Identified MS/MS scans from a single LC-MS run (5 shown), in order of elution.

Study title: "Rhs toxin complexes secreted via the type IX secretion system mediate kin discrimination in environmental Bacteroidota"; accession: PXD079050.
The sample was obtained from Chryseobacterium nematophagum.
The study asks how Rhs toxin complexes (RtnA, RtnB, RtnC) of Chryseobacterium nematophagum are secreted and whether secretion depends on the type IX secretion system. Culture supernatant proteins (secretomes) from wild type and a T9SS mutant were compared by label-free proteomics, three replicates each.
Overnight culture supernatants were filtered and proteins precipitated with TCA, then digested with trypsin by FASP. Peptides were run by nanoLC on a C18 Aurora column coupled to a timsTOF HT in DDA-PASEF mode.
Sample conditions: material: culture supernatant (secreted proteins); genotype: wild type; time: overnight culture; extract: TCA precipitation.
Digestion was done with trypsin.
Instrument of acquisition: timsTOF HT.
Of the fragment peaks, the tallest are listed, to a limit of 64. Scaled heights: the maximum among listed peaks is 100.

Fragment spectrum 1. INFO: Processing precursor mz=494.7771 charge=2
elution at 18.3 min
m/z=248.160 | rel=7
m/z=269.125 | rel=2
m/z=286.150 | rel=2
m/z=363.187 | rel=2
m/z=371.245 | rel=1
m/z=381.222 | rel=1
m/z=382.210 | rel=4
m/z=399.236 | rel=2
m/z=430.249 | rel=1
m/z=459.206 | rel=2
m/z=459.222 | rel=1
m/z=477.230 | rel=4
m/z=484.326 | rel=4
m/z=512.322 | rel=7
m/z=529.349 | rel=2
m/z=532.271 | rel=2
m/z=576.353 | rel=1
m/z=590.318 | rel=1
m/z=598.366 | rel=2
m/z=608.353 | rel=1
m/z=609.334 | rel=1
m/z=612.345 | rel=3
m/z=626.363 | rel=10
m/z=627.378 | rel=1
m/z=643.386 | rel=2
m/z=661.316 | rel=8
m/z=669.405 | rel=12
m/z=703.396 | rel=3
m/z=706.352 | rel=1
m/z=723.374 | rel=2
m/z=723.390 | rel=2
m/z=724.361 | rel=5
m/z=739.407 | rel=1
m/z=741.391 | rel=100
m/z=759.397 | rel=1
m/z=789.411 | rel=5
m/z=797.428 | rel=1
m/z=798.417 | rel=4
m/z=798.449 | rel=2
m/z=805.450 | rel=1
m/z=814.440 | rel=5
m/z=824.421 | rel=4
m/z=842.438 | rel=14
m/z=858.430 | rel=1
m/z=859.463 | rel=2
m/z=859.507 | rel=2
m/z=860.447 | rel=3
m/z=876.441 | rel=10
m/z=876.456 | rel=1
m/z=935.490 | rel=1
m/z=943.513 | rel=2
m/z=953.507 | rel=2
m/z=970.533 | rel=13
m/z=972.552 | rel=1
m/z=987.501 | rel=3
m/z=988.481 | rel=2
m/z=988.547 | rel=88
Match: ERLINDTK (prob. 99%)
Modified residues: none
Cleavages seen: 7 of 7
Peaks accounted for:
m/z=248.160 | rel=7 | label=y2+
m/z=269.125 | rel=2 | label=b2-NH3+
m/z=286.150 | rel=2 | label=b2+
m/z=363.187 | rel=2 | label=y3+
m/z=371.245 | rel=1 | label=a3+
m/z=381.222 | rel=1 | label=b3-H2O+
m/z=382.210 | rel=4 | label=b3-NH3+
m/z=399.236 | rel=2 | label=b3+
m/z=430.249 | rel=1 | label=y7++
m/z=459.206 | rel=2 | label=unknown
m/z=459.222 | rel=1 | label=y4-H2O+
m/z=477.230 | rel=4 | label=y4+
m/z=484.326 | rel=4 | label=a4+
m/z=512.322 | rel=7 | label=b4+
m/z=529.349 | rel=2 | label=unknown
m/z=532.271 | rel=2 | label=unknown
m/z=576.353 | rel=1 | label=unknown
m/z=590.318 | rel=1 | label=y5+
m/z=598.366 | rel=2 | label=a5+
m/z=608.353 | rel=1 | label=b5-H2O+
m/z=609.334 | rel=1 | label=b5-NH3+
m/z=612.345 | rel=3 | label=unknown
m/z=626.363 | rel=10 | label=b5+
m/z=627.378 | rel=1 | label=unknown
m/z=643.386 | rel=2 | label=unknown
m/z=661.316 | rel=8 | label=unknown
m/z=669.405 | rel=12 | label=unknown
m/z=703.396 | rel=3 | label=y6+
m/z=706.352 | rel=1 | label=unknown
m/z=723.374 | rel=2 | label=b6-H2O+
m/z=723.390 | rel=2 | label=unknown
m/z=724.361 | rel=5 | label=b6-NH3+
m/z=739.407 | rel=1 | label=unknown
m/z=741.391 | rel=100 | label=b6+
m/z=759.397 | rel=1 | label=unknown
m/z=789.411 | rel=5 | label=unknown
m/z=797.428 | rel=1 | label=unknown
m/z=798.417 | rel=4 | label=unknown
m/z=798.449 | rel=2 | label=unknown
m/z=805.450 | rel=1 | label=unknown
m/z=814.440 | rel=5 | label=a7+
m/z=824.421 | rel=4 | label=b7-H2O+
m/z=842.438 | rel=14 | label=b7+
m/z=858.430 | rel=1 | label=unknown
m/z=859.463 | rel=2 | label=unknown
m/z=859.507 | rel=2 | label=y7+
m/z=860.447 | rel=3 | label=unknown
m/z=876.441 | rel=10 | label=unknown
m/z=876.456 | rel=1 | label=unknown
m/z=935.490 | rel=1 | label=unknown
m/z=943.513 | rel=2 | label=unknown
m/z=953.507 | rel=2 | label=unknown
m/z=970.533 | rel=13 | label=unknown
m/z=972.552 | rel=1 | label=unknown
m/z=987.501 | rel=3 | label=unknown
m/z=988.481 | rel=2 | label=unknown
m/z=988.547 | rel=88 | label=precursor+

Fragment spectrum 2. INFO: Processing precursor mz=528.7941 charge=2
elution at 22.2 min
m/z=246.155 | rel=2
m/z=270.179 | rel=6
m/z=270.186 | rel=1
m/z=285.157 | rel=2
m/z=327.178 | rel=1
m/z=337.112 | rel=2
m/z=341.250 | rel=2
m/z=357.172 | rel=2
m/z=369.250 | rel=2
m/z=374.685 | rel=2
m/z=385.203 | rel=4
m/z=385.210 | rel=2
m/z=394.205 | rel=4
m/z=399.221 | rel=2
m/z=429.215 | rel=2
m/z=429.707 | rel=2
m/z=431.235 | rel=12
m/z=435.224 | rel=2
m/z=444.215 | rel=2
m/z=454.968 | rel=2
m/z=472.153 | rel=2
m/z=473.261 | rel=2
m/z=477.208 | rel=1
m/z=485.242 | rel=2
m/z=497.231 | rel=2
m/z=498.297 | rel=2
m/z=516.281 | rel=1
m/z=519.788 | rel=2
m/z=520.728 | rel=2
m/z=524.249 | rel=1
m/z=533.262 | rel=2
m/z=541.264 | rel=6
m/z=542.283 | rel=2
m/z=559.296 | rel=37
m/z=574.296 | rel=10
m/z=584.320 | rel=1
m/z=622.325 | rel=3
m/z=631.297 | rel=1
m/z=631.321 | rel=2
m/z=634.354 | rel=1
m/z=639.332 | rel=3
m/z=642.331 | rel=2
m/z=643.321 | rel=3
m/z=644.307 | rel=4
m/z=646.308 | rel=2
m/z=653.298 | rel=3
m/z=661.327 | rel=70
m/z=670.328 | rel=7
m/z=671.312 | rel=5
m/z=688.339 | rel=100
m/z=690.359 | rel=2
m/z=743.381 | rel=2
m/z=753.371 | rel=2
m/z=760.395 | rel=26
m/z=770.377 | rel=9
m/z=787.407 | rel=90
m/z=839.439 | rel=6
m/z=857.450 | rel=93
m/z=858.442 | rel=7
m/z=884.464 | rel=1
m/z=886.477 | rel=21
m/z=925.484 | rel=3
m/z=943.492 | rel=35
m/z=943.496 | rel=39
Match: IGVVEQNAAR (prob. 99%)
Modified residues: none
Cleavages seen: 7 of 9
Protein: Multifunctional fusion protein (fabZ, A0A3M7LD04)
Peaks accounted for:
m/z=246.155 | rel=2 | label=y2+
m/z=270.179 | rel=6 | label=b3+
m/z=270.186 | rel=1 | label=unknown
m/z=285.157 | rel=2 | label=unknown
m/z=327.178 | rel=1 | label=unknown
m/z=337.112 | rel=2 | label=unknown
m/z=341.250 | rel=2 | label=unknown
m/z=357.172 | rel=2 | label=unknown
m/z=369.250 | rel=2 | label=b4+
m/z=374.685 | rel=2 | label=unknown
m/z=385.203 | rel=4 | label=y7-H2O++
m/z=385.210 | rel=2 | label=internal GVVE
m/z=394.205 | rel=4 | label=y7++
m/z=399.221 | rel=2 | label=unknown
m/z=429.215 | rel=2 | label=unknown
m/z=429.707 | rel=2 | label=unknown
m/z=431.235 | rel=12 | label=y4+
m/z=435.224 | rel=2 | label=y8-NH3++
m/z=444.215 | rel=2 | label=unknown
m/z=454.968 | rel=2 | label=unknown
m/z=472.153 | rel=2 | label=unknown
m/z=473.261 | rel=2 | label=unknown
m/z=477.208 | rel=1 | label=unknown
m/z=485.242 | rel=2 | label=unknown
m/z=497.231 | rel=2 | label=unknown
m/z=498.297 | rel=2 | label=b5+
m/z=516.281 | rel=1 | label=unknown
m/z=519.788 | rel=2 | label=precursor-H2O++
m/z=520.728 | rel=2 | label=unknown
m/z=524.249 | rel=1 | label=unknown
m/z=533.262 | rel=2 | label=unknown
m/z=541.264 | rel=6 | label=unknown
m/z=542.283 | rel=2 | label=unknown
m/z=559.296 | rel=37 | label=y5+
m/z=574.296 | rel=10 | label=unknown
m/z=584.320 | rel=1 | label=unknown
m/z=622.325 | rel=3 | label=unknown
m/z=631.297 | rel=1 | label=unknown
m/z=631.321 | rel=2 | label=unknown
m/z=634.354 | rel=1 | label=unknown
m/z=639.332 | rel=3 | label=unknown
m/z=642.331 | rel=2 | label=unknown
m/z=643.321 | rel=3 | label=unknown
m/z=644.307 | rel=4 | label=unknown
m/z=646.308 | rel=2 | label=unknown
m/z=653.298 | rel=3 | label=unknown
m/z=661.327 | rel=70 | label=unknown
m/z=670.328 | rel=7 | label=y6-H2O+
m/z=671.312 | rel=5 | label=y6-NH3+
m/z=688.339 | rel=100 | label=y6+
m/z=690.359 | rel=2 | label=unknown
m/z=743.381 | rel=2 | label=unknown
m/z=753.371 | rel=2 | label=unknown
m/z=760.395 | rel=26 | label=unknown
m/z=770.377 | rel=9 | label=y7-NH3+
m/z=787.407 | rel=90 | label=y7+
m/z=839.439 | rel=6 | label=unknown
m/z=857.450 | rel=93 | label=unknown
m/z=858.442 | rel=7 | label=unknown
m/z=884.464 | rel=1 | label=unknown
m/z=886.477 | rel=21 | label=y8+
m/z=925.484 | rel=3 | label=y9-H2O+
m/z=943.492 | rel=35 | label=unknown
m/z=943.496 | rel=39 | label=y9+

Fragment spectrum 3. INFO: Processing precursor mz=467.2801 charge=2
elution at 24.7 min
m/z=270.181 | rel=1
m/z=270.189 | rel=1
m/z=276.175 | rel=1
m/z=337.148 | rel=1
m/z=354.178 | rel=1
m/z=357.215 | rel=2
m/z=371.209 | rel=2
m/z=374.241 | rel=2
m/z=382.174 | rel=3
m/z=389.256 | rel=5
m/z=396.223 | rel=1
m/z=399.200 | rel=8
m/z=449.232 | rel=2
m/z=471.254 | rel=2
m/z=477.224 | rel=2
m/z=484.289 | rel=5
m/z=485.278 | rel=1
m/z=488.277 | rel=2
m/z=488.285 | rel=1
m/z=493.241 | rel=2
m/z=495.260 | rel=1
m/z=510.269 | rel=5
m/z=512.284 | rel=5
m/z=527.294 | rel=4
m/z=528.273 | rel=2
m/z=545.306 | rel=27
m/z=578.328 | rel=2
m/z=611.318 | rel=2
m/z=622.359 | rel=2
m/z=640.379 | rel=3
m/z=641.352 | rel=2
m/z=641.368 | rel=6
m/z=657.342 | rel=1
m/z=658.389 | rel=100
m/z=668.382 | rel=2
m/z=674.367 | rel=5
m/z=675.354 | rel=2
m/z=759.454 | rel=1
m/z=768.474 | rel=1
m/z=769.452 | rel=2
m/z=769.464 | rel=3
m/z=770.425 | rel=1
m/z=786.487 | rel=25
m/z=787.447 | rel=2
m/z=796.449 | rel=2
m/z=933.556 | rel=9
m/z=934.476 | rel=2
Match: FKLGNNLK (prob. 99%)
Modified residues: none
Cleavages seen: 7 of 7
Protein: T9SS C-terminal target domain-containing protein (D1632_14900, A0A3M7L9F9)
Peaks accounted for:
m/z=270.181 | rel=1 | label=unknown
m/z=270.189 | rel=1 | label=unknown
m/z=276.175 | rel=1 | label=b2+
m/z=337.148 | rel=1 | label=unknown
m/z=354.178 | rel=1 | label=unknown
m/z=357.215 | rel=2 | label=y3-NH3+
m/z=371.209 | rel=2 | label=unknown
m/z=374.241 | rel=2 | label=y3+
m/z=382.174 | rel=3 | label=unknown
m/z=389.256 | rel=5 | label=b3+
m/z=396.223 | rel=1 | label=unknown
m/z=399.200 | rel=8 | label=internal LGNN
m/z=449.232 | rel=2 | label=unknown
m/z=471.254 | rel=2 | label=y4-NH3+
m/z=477.224 | rel=2 | label=unknown
m/z=484.289 | rel=5 | label=unknown
m/z=485.278 | rel=1 | label=unknown
m/z=488.277 | rel=2 | label=unknown
m/z=488.285 | rel=1 | label=y4+
m/z=493.241 | rel=2 | label=unknown
m/z=495.260 | rel=1 | label=unknown
m/z=510.269 | rel=5 | label=unknown
m/z=512.284 | rel=5 | label=unknown
m/z=527.294 | rel=4 | label=unknown
m/z=528.273 | rel=2 | label=y5-NH3+
m/z=545.306 | rel=27 | label=y5+
m/z=578.328 | rel=2 | label=unknown
m/z=611.318 | rel=2 | label=unknown
m/z=622.359 | rel=2 | label=unknown
m/z=640.379 | rel=3 | label=unknown
m/z=641.352 | rel=2 | label=unknown
m/z=641.368 | rel=6 | label=y6-NH3+
m/z=657.342 | rel=1 | label=b6-NH3+
m/z=658.389 | rel=100 | label=y6+
m/z=668.382 | rel=2 | label=unknown
m/z=674.367 | rel=5 | label=b6+
m/z=675.354 | rel=2 | label=unknown
m/z=759.454 | rel=1 | label=a7+
m/z=768.474 | rel=1 | label=unknown
m/z=769.452 | rel=2 | label=y7-NH3+
m/z=769.464 | rel=3 | label=unknown
m/z=770.425 | rel=1 | label=b7-NH3+
m/z=786.487 | rel=25 | label=y7+
m/z=787.447 | rel=2 | label=b7+
m/z=796.449 | rel=2 | label=unknown
m/z=933.556 | rel=9 | label=precursor+
m/z=934.476 | rel=2 | label=unknown

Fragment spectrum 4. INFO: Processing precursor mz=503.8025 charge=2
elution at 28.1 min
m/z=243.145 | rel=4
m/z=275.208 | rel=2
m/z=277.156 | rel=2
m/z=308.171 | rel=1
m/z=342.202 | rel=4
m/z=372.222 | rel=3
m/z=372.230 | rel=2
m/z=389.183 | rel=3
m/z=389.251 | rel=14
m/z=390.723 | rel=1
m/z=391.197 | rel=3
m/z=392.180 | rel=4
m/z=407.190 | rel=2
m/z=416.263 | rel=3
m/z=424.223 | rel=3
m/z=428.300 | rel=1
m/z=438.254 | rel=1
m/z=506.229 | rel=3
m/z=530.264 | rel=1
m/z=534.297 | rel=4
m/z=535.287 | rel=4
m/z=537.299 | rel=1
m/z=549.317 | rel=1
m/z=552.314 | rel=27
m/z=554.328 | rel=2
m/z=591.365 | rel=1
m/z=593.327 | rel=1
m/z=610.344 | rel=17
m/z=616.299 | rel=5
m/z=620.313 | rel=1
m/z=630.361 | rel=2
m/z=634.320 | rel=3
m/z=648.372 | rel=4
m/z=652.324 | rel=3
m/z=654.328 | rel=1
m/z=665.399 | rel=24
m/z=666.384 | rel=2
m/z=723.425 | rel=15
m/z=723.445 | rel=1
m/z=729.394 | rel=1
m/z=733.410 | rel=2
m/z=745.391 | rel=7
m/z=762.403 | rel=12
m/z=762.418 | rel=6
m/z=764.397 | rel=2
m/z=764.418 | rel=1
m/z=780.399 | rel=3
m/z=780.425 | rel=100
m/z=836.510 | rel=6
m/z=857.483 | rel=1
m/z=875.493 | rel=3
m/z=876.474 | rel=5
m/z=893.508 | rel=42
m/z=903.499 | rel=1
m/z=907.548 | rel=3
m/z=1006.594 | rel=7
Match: LLDLYNKK (prob. 99%)
Modified residues: none
Cleavages seen: 6 of 7
Protein: Dipeptidyl-peptidase (D1632_14850, A0A3M7L9F0)
Peaks accounted for:
m/z=243.145 | rel=4 | label=internal NK
m/z=275.208 | rel=2 | label=y2+
m/z=277.156 | rel=2 | label=internal LY
m/z=308.171 | rel=1 | label=unknown
m/z=342.202 | rel=4 | label=b3+
m/z=372.222 | rel=3 | label=y3-NH3+
m/z=372.230 | rel=2 | label=unknown
m/z=389.183 | rel=3 | label=unknown
m/z=389.251 | rel=14 | label=y3+
m/z=390.723 | rel=1 | label=unknown
m/z=391.197 | rel=3 | label=internal LYN
m/z=392.180 | rel=4 | label=internal DLY
m/z=407.190 | rel=2 | label=unknown
m/z=416.263 | rel=3 | label=unknown
m/z=424.223 | rel=3 | label=unknown
m/z=428.300 | rel=1 | label=unknown
m/z=438.254 | rel=1 | label=y7-H2O++
m/z=506.229 | rel=3 | label=internal DLYN
m/z=530.264 | rel=1 | label=unknown
m/z=534.297 | rel=4 | label=unknown
m/z=535.287 | rel=4 | label=y4-NH3+
m/z=537.299 | rel=1 | label=unknown
m/z=549.317 | rel=1 | label=unknown
m/z=552.314 | rel=27 | label=y4+
m/z=554.328 | rel=2 | label=unknown
m/z=591.365 | rel=1 | label=unknown
m/z=593.327 | rel=1 | label=unknown
m/z=610.344 | rel=17 | label=unknown
m/z=616.299 | rel=5 | label=unknown
m/z=620.313 | rel=1 | label=unknown
m/z=630.361 | rel=2 | label=unknown
m/z=634.320 | rel=3 | label=unknown
m/z=648.372 | rel=4 | label=y5-NH3+
m/z=652.324 | rel=3 | label=unknown
m/z=654.328 | rel=1 | label=unknown
m/z=665.399 | rel=24 | label=y5+
m/z=666.384 | rel=2 | label=unknown
m/z=723.425 | rel=15 | label=unknown
m/z=723.445 | rel=1 | label=unknown
m/z=729.394 | rel=1 | label=unknown
m/z=733.410 | rel=2 | label=unknown
m/z=745.391 | rel=7 | label=unknown
m/z=762.403 | rel=12 | label=unknown
m/z=762.418 | rel=6 | label=y6-H2O+
m/z=764.397 | rel=2 | label=unknown
m/z=764.418 | rel=1 | label=unknown
m/z=780.399 | rel=3 | label=unknown
m/z=780.425 | rel=100 | label=y6+
m/z=836.510 | rel=6 | label=unknown
m/z=857.483 | rel=1 | label=unknown
m/z=875.493 | rel=3 | label=y7-H2O+
m/z=876.474 | rel=5 | label=unknown
m/z=893.508 | rel=42 | label=y7+
m/z=903.499 | rel=1 | label=unknown
m/z=907.548 | rel=3 | label=unknown
m/z=1006.594 | rel=7 | label=precursor+

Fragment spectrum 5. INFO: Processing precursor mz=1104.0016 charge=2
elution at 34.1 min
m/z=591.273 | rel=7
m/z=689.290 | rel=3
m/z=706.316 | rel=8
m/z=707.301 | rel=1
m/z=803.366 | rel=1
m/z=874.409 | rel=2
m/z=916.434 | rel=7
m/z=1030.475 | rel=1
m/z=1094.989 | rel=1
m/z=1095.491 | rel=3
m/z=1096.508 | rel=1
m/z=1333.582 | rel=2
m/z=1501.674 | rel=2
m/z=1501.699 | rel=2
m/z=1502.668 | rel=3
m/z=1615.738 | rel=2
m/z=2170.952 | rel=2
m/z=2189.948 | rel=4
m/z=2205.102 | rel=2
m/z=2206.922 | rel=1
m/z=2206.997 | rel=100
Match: YNNSLNPASDTNPLDGTEER (prob. 90%)
Modified residues: none
Cleavages seen: 8 of 19
Peaks accounted for:
m/z=591.273 | rel=7 | label=y5+
m/z=689.290 | rel=3 | label=b6-NH3+
m/z=706.316 | rel=8 | label=b6+
m/z=707.301 | rel=1 | label=unknown
m/z=803.366 | rel=1 | label=b7+
m/z=874.409 | rel=2 | label=b8+
m/z=916.434 | rel=7 | label=y8+
m/z=1030.475 | rel=1 | label=y9+
m/z=1094.989 | rel=1 | label=precursor-H2O++
m/z=1095.491 | rel=3 | label=precursor-NH3++
m/z=1096.508 | rel=1 | label=unknown
m/z=1333.582 | rel=2 | label=y12+
m/z=1501.674 | rel=2 | label=y14+
m/z=1501.699 | rel=2 | label=b14+
m/z=1502.668 | rel=3 | label=y14+ M+1
m/z=1615.738 | rel=2 | label=y15+
m/z=2170.952 | rel=2 | label=unknown
m/z=2189.948 | rel=4 | label=unknown
m/z=2205.102 | rel=2 | label=unknown
m/z=2206.922 | rel=1 | label=unknown
m/z=2206.997 | rel=100 | label=unknown